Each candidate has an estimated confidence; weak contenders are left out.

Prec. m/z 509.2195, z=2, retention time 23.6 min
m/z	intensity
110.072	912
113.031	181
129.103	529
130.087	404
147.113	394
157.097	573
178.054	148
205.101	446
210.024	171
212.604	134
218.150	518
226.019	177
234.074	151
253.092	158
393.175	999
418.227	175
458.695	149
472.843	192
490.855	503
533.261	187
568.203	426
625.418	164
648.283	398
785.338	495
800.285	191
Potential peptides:
* TMHDDAEAK | near certain
Modified residues: none | Chemical formula: C40H64N12O17S | Monoisotopic mass: 1016.4233 Da | Intensity explained: 68%
Fragment annotation:
| m/z | ion |
|---|---|
| 393.18 | y7 2+ |
| 110.07 | immonium H |
| 129.10 | y1-H2O |
| 218.15 | y2 |
| 785.34 | y7 |
| 205.10 | a2 |
| 130.09 | y1-NH3 |
| 648.28 | y6 |
| 147.11 | y1 |
| 800.29 | b7 |
| 533.26 | y5 |
| 418.23 | y4 |
| 253.09 | internal HD |
| 458.70 | y8 2+ |

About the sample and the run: Enzymatic digestion was performed using trypsin. Peptides were fragmented with HCD and the spectra were recorded on Q Exactive.